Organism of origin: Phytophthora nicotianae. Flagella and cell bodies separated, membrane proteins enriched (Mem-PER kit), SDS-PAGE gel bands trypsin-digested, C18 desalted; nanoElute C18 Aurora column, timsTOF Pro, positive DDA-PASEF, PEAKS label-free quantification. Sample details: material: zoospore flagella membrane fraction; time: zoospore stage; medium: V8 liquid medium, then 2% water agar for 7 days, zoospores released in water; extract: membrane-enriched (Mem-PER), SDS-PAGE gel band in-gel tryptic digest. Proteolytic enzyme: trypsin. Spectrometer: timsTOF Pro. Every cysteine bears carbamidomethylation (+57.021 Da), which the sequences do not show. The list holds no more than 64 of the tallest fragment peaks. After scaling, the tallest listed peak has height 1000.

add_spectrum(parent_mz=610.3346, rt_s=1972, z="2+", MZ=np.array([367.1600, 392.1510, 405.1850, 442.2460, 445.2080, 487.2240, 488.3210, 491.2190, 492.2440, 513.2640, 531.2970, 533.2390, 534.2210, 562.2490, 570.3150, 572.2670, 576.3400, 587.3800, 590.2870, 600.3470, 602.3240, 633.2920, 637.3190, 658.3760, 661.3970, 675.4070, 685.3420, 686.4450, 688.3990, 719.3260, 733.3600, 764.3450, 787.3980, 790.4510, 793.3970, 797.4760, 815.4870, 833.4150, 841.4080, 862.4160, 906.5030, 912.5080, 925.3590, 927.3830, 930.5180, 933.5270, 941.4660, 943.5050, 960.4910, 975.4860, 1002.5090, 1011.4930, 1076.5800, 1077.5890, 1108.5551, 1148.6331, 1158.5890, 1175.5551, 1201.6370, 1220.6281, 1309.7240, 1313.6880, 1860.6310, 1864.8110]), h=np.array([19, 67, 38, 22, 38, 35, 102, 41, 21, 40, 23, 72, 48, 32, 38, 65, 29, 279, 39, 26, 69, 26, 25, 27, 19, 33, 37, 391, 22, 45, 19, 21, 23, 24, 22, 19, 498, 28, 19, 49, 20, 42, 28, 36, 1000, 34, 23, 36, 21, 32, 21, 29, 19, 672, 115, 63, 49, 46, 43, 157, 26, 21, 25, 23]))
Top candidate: AAFDEVVEIVK (prob. 0.99)
Modified residues: none | Molecular formula: C56H90N12O18 | Theoretical neutral mass: 1218.6496 Da | Mass error: +4.1 ppm | Share of listed intensity explained: 61% | Neutral mass: 1218.655 Da | Order not fixed by the main ion series: V7-K11
Fragment matches:
491.2190	FDEV internal
534.2210	b5
587.3800	y5
633.2920	b6
686.4450	y6
797.4760	y7-H2O
815.4870	y7
912.5080	y8-H2O
930.5180	y8
1077.5890	y9
1148.6331	y10